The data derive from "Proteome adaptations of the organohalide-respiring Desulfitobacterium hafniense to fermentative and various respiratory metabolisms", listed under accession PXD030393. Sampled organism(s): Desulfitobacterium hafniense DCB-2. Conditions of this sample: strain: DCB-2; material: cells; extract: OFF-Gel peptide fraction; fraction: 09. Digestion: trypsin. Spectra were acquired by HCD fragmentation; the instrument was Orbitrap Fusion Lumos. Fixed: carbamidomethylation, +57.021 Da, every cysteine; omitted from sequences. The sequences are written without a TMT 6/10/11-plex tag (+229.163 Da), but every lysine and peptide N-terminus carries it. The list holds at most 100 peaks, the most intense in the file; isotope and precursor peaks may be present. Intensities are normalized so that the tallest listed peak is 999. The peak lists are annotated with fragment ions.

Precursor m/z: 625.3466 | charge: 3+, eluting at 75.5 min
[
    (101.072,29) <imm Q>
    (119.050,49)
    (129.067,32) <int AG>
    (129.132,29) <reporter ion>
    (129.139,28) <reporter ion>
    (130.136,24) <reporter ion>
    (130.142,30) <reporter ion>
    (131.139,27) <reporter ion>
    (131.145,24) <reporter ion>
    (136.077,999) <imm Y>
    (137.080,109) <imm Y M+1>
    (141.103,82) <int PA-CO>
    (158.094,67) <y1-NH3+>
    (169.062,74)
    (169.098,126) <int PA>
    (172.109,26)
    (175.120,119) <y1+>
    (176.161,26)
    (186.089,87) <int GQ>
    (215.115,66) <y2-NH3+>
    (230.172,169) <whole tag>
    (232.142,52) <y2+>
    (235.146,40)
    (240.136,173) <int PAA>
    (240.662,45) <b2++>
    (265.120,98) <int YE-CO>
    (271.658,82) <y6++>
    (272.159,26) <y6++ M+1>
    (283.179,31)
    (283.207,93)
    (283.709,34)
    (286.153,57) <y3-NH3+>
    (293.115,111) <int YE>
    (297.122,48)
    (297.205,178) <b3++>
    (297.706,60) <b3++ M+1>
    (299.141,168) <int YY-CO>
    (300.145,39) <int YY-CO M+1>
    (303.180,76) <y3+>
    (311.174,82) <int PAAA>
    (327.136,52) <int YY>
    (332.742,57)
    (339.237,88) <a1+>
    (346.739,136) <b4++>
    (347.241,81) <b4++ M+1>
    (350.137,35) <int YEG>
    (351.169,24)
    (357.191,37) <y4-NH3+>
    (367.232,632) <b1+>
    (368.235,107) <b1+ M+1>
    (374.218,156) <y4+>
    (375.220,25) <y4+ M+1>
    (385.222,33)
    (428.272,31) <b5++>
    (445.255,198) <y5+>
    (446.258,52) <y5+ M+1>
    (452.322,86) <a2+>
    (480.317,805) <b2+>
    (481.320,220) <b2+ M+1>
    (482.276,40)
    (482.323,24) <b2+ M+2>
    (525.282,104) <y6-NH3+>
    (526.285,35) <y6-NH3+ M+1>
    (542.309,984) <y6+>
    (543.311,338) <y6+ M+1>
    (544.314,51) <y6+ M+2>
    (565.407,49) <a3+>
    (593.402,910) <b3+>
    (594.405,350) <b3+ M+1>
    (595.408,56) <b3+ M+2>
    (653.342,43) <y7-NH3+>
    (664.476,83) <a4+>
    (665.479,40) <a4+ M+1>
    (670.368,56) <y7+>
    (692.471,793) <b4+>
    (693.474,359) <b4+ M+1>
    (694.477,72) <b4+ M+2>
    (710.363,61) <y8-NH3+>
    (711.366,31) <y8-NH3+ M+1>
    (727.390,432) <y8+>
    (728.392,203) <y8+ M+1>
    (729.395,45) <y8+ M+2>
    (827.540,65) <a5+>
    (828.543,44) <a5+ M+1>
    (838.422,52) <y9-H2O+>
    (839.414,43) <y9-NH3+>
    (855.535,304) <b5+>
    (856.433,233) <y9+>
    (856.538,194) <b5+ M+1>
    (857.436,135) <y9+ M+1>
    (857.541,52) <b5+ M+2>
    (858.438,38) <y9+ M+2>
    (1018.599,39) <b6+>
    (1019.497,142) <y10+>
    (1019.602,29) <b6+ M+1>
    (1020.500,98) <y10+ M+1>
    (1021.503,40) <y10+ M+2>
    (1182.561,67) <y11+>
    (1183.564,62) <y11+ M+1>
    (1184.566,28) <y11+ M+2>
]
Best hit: HILVYYEGQPAAAGR (confident)
PTMs: only the fixed ones; Molecular formula: C83[13C]4H133N22[15N]O23; Error: +7.0 ppm; Share of listed intensity explained: 96%; Bond coverage: 14 of 14; Observed mass: 1873.018 Da; Residues the ladder does not order: none